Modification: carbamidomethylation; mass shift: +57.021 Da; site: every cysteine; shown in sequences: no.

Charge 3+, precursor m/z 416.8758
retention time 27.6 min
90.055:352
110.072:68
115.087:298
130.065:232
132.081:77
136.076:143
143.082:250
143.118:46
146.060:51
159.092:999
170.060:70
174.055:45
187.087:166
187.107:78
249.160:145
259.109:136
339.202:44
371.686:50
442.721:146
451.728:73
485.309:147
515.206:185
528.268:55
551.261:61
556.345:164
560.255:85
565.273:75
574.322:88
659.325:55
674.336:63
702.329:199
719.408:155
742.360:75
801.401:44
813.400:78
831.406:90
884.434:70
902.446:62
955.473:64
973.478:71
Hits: {"AADVAHHVTAWA": 0.99}
Theoretical neutral mass: 1247.6047 Da
Mass error: +0.7 ppm
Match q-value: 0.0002
From protein: PH domain-containing protein (SMACR_00211, A0A8S9A1B3)
Measured neutral mass: 1247.606 Da
Cleavage: one end was not made by the enzyme
Marked peaks: [(90.055, "y1+"), (143.082, "b2+"), (565.273, "b6+"), (702.329, "b7+"), (801.401, "b8+"), (902.446, "b9+"), (451.728, "b9++"), (973.478, "b10+"), (884.434, "b9-H2O+"), (442.721, "b9-H2O++"), (955.473, "b10-H2O+"), (115.087, "a2+"), (674.336, "a7+"), (110.072, "immonium H"), (159.092, "immonium W")]

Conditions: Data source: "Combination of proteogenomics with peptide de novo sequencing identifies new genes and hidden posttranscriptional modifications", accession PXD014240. The sample was prepared from Sordaria macrospora. Conditions of this sample: strain: R19027 (wild type); genotype: wild type; genome: PRJNA391581; material: mycelium; time: 7 days; medium: BMM liquid medium; method: trypsin digestion, pH 8. Protease used: trypsin.